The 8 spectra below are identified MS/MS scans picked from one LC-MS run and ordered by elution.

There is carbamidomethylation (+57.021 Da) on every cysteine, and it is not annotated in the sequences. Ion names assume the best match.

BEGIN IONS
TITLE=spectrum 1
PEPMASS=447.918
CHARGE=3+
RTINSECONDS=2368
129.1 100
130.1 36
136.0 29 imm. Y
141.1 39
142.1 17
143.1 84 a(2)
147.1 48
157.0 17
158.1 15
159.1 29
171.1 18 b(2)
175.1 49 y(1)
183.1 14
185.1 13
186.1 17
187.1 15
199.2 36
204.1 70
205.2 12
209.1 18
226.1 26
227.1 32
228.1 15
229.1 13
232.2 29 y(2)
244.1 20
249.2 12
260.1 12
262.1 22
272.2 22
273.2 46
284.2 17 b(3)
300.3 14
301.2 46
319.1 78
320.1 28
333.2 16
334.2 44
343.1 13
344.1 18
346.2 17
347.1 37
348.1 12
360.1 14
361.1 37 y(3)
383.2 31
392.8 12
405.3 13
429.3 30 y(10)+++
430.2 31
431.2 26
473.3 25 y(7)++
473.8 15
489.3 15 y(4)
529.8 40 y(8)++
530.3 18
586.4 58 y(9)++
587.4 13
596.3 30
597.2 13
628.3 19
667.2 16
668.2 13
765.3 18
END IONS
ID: GILLYHRQEGR - 99%

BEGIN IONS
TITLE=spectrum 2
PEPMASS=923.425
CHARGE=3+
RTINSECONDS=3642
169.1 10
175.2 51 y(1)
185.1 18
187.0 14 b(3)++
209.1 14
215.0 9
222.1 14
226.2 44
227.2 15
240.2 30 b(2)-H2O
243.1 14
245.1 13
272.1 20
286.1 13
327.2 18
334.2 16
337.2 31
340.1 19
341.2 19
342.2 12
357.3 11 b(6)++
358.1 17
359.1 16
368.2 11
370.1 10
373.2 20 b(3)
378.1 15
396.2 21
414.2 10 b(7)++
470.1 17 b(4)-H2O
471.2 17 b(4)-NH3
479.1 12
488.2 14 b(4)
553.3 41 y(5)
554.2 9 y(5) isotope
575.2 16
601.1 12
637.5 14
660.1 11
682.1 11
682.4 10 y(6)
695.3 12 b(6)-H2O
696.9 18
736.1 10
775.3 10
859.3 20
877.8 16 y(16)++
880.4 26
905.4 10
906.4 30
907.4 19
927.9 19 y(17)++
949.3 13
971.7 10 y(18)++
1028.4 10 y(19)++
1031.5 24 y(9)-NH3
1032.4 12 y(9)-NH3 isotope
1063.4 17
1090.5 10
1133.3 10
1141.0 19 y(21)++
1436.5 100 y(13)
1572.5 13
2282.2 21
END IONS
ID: EKDDPQNSTTTDTGETPRIEGFSSR - 90%

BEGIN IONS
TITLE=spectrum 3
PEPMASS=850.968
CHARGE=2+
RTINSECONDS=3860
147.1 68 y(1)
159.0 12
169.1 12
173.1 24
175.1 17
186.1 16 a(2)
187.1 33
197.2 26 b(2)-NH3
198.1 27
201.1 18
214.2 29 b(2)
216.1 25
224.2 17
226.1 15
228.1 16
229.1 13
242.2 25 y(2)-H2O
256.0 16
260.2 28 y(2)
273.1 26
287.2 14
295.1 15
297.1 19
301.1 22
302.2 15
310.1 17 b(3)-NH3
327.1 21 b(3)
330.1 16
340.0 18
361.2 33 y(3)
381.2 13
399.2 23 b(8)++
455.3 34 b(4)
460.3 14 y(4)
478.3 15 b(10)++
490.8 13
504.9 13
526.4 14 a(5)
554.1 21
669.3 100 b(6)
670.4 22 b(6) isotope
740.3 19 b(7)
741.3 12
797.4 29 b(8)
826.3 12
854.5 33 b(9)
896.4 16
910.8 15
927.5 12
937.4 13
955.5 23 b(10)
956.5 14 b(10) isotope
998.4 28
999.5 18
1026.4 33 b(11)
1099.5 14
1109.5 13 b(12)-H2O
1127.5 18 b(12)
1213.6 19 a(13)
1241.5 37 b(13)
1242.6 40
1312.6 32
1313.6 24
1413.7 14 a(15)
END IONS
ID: GRLQVDAGGTATNVTLK - 99%

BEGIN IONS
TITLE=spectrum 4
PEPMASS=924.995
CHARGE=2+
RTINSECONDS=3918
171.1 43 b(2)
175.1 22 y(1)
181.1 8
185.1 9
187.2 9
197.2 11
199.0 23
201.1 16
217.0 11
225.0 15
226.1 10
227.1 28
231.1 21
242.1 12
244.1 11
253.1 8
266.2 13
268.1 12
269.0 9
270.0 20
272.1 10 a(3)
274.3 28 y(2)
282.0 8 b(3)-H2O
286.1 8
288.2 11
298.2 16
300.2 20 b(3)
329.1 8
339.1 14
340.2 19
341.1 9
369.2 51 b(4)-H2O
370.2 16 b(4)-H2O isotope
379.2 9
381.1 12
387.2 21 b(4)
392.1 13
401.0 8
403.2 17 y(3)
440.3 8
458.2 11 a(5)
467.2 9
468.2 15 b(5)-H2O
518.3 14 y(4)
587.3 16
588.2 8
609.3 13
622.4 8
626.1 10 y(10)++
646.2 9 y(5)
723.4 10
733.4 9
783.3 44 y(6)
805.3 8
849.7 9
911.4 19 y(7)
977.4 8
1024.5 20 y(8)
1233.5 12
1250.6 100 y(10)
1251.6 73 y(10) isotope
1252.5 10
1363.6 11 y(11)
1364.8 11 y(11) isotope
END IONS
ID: VAESVIPEIKHQDEVR - 99%

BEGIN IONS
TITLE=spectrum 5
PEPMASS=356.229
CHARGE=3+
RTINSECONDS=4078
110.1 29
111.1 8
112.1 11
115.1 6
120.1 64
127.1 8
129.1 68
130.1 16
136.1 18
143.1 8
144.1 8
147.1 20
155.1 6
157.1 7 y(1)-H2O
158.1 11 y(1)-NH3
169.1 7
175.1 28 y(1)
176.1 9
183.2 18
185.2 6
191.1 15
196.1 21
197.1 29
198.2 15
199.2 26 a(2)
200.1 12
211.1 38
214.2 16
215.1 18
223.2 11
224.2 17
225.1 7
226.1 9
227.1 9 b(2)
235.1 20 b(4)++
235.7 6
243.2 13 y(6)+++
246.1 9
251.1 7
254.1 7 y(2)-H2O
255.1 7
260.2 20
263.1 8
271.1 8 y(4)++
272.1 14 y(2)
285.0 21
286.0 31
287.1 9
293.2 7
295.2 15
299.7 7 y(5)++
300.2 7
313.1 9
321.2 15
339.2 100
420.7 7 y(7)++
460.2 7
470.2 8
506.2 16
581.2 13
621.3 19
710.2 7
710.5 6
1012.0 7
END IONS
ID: IIIEGIRPR - 90%

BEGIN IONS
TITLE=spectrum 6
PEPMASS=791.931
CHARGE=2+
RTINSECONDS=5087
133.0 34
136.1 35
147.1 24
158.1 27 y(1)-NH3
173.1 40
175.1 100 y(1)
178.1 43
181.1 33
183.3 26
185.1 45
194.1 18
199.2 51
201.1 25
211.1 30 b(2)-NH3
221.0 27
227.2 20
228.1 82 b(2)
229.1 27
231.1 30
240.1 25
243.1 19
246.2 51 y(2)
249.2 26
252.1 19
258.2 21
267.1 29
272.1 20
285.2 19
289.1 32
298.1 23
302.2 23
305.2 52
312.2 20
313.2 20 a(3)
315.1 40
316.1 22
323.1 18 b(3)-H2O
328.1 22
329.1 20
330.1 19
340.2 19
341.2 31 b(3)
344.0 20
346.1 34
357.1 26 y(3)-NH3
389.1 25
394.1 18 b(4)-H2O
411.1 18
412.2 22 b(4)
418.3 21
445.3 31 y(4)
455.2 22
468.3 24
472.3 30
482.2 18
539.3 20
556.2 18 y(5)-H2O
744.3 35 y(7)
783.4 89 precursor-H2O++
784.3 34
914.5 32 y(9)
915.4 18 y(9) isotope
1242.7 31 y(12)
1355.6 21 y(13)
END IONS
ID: VQLAQEGLGIEAQAR - 99%

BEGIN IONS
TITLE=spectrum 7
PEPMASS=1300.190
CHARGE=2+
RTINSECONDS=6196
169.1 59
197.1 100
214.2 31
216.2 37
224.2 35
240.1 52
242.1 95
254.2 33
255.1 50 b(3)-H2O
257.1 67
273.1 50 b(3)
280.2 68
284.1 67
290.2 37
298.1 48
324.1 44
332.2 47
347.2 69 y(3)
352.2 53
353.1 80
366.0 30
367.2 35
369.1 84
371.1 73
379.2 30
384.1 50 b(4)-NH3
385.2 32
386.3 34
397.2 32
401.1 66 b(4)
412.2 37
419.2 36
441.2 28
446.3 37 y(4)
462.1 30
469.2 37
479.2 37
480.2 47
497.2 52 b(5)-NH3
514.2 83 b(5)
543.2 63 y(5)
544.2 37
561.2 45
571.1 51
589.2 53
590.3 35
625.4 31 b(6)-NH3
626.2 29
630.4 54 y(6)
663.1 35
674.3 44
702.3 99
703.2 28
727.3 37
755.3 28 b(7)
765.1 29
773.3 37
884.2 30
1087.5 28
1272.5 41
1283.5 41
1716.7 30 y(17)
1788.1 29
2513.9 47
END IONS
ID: GSQQLQLKPGESAFIAANESPVTVK - 90%

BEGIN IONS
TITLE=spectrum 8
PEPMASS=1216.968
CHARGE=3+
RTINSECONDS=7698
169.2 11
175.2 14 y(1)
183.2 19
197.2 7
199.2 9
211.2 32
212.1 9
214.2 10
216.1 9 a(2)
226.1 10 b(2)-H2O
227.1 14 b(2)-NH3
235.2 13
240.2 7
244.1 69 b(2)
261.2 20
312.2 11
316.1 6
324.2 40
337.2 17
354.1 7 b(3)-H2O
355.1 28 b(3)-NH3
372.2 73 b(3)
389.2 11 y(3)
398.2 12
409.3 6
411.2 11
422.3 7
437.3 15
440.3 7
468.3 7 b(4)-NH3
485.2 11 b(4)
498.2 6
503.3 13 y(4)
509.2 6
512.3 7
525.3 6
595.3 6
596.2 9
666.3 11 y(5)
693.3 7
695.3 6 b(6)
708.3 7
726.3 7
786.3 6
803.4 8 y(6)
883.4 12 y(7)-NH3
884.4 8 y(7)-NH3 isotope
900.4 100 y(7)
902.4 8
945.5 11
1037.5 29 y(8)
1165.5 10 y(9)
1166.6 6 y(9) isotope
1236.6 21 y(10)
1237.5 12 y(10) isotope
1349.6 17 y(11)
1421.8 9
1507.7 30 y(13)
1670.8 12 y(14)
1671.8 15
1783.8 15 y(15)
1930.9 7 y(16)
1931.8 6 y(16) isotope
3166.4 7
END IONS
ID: DQQIPLLISGGIGHSTTFLYSAIAQHPHYNTIR - 99%

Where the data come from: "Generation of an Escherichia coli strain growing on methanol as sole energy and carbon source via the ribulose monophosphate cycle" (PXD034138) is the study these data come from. The sample is from Escherichia coli. The study compares the proteome of an ancestral methanol-dependent Escherichia coli strain (BW25113 ΔfrmA ΔtpiA expressing mdh, hps and phi) grown on methanol plus pyruvate with that of an evolved synthetic methylotroph grown on methanol alone. Five biological replicate cultures per strain were harvested at mid-exponential phase and analysed by label-free proteomics. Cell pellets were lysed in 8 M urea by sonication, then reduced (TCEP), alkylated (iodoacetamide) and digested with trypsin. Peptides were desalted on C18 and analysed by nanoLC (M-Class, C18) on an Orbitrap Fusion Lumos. Proteins were digested with trypsin. Instrument for these spectra: Orbitrap Fusion Lumos. Fragment m/z values are accurate only to about 0.5.